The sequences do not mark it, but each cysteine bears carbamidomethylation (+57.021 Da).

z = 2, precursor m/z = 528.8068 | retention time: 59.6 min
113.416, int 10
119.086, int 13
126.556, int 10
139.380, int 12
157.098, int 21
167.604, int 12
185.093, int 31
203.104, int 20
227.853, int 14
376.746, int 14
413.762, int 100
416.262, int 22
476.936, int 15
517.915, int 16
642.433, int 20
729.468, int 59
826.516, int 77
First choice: ETPSLLQLR (confident, 99%)
Molecular formula: C46H81N13O15 | Monoisotopic mass: 1055.5975 Da | Mass error: +1.5 ppm | Share of listed intensity explained: 75% | Cleavages seen: 4 of 8 | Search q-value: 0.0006 | From protein: Paladin (PALD1, Q9ULE6) | Organism: Homo sapiens
Peak assignments: 157.098 is int PS-CO; 185.093 is int PS; 203.104 is a2; 413.762 is y7++; 416.262 is y3; 642.433 is y5; 729.468 is y6; 826.516 is y7

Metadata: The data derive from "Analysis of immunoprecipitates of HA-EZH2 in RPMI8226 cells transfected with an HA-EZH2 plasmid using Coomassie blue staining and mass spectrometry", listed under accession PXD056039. Species: Homo sapiens. Sample details: strain: RPMI8226; material: myeloma cell line immunoprecipitate; genotype: transfected with HA-EZH2 plasmid; treatment: anti-HA immunoprecipitation (bait HA-EZH2); extract: anti-HA immunoprecipitate, SDS-PAGE gel band, trypsin digest. For digestion, trypsin was used. Mass spectrometer LTQ Orbitrap, fragmentation HCD.